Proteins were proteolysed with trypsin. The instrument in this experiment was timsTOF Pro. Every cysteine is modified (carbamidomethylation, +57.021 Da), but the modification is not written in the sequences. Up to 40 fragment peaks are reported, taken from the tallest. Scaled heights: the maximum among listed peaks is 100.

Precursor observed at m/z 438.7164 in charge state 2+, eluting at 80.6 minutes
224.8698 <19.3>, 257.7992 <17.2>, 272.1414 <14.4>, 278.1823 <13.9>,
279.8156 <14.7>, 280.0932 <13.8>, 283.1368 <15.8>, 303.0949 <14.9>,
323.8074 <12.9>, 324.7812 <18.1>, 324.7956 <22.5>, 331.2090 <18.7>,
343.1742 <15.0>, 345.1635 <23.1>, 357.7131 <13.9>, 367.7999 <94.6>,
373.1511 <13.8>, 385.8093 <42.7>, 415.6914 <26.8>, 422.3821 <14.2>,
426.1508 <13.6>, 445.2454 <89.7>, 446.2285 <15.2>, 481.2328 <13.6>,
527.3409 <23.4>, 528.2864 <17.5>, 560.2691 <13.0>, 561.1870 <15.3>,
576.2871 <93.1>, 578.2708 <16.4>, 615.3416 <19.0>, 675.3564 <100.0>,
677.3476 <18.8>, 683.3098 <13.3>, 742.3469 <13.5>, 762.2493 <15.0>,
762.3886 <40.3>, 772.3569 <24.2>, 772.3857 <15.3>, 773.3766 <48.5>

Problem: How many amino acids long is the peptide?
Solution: The peptide has 8 residues.

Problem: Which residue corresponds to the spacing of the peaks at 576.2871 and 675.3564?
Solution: Observed 99.0693, residue mass 99.0684, matched to valine (V).

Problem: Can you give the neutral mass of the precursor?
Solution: Subtract 1.00728 from the m/z and multiply the result by 2: 875.418 Da.

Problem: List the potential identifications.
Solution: NSVMNVGR
Estimated probability: 99%

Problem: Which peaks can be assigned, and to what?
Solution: y6 675.3564, y5 576.2871, y4 445.2454, y7 762.3886, y3 331.2090, b3-H2O 283.1368

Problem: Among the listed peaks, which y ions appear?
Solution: y3, y4, y5, y6 and y7.

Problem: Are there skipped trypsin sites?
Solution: Zero missed sites.

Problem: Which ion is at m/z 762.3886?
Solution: The m/z 762.3886 peak is y7, meaning the last 7 residues (SVMNVGR), charge 1+.

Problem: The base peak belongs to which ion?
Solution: The ion y6 accounts for m/z 675.3564: the last 6 residues (VMNVGR), charge 1+.